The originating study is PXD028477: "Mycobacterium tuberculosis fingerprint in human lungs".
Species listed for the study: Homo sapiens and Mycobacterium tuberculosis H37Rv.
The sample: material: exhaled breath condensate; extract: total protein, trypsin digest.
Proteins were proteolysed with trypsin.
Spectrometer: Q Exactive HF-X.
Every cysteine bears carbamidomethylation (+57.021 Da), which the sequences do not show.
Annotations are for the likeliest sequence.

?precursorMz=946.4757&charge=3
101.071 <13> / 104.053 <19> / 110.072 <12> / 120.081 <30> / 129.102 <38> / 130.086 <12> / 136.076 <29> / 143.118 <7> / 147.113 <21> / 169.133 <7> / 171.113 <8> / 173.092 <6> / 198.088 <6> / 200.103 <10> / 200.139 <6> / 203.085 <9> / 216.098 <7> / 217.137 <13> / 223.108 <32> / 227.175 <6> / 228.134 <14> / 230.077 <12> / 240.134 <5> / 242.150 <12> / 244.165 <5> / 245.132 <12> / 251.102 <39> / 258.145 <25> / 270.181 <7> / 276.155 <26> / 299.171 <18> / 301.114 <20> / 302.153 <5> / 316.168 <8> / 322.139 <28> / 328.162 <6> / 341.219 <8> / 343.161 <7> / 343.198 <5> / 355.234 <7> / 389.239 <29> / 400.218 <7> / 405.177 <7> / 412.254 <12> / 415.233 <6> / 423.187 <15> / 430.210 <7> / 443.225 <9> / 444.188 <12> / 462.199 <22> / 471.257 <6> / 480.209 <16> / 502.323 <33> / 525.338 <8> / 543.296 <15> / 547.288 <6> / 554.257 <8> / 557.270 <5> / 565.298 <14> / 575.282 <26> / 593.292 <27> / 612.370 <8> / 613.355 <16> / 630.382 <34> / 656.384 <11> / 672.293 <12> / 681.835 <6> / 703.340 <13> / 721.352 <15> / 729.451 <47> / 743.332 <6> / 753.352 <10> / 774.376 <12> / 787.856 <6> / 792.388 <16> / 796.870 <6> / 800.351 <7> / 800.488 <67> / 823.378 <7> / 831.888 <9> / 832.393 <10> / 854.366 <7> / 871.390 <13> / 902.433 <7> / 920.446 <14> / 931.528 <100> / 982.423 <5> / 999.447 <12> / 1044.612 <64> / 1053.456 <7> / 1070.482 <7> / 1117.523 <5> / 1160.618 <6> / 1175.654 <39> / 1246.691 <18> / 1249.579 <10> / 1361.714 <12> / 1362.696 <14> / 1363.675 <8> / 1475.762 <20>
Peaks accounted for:
* 147.113 = y1 +K
* 276.155 = y2 +E
* 389.239 = y3 +L
* 502.323 = y4 +L
* 630.382 = y5 +Q
* 729.451 = y6 +V
* 800.488 = y7 +A
* 931.528 = y8 +M
* 1044.612 = y9 +L
* 1175.654 = y10 +M
* 1246.691 = y11 +A
* 1361.714 = y12 +D
* 1475.762 = y13 +N
* 251.102 = b2 +SY
* 322.139 = b3 +A
* 423.187 = b4 +T
* 480.209 = b5 +G
* 593.292 = b6 +I
* 721.352 = b7 +Q
* 792.388 = b8 +A
* 920.446 = b9 +Q
* 1249.579 = b13
* 129.102 = y1-H2O
* 130.086 = y1-NH3
* 258.145 = y2-H2O
* 612.370 = y5-H2O
* 613.355 = y5-NH3
* 405.177 = b4-H2O
* 462.199 = b5-H2O
* 575.282 = b6-H2O
* 703.340 = b7-H2O
* 774.376 = b8-H2O
* 902.433 = b9-H2O
* 1117.523 = b12-H2O
* 223.108 = a2
* 565.298 = a6
* 143.118 = int. GI-CO
* 171.113 = int. GI
* 173.092 = int. AT
* 198.088 = int. TN-H2O
* 200.103 = int. QA
* 200.139 = int. NI-CO
* 203.085 = int. AM
* 216.098 = int. TN
* 217.137 = int. ML-CO
* 227.175 = int. LL
* 228.134 = int. NI
* 230.077 = int. ND
* 242.150 = int. IQ
* 245.132 = int. ML
* 299.171 = int. GIQ
* 301.114 = int. NDA
* 302.153 = int. MAV
* 316.168 = int. AML
* 328.162 = int. QAQ
* 341.219 = int. VQL
* 343.161 = int. IND
* 343.198 = int. ATGI
* 355.234 = int. QLL
* 400.218 = int. TGIQ
* 412.254 = int. AVQL
* 430.210 = int. MAVQ
* 443.225 = int. TNIN
* 101.071 = immonium Q
* 104.053 = immonium M
* 136.076 = immonium Y
Proposed peptides:
#1 SYATGIQAQGGTNINDAMLMAVQLLEK	almost certain, 99%
Modifications: none | Elemental formula: C121H201N33O41S2 | Calculated mass: 2836.4099 Da | Precursor error: -1.6 ppm | Matched intensity: 80% | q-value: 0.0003 | From protein: Inter-alpha-trypsin inhibitor heavy chain H4 (ITIH4, Q3T052)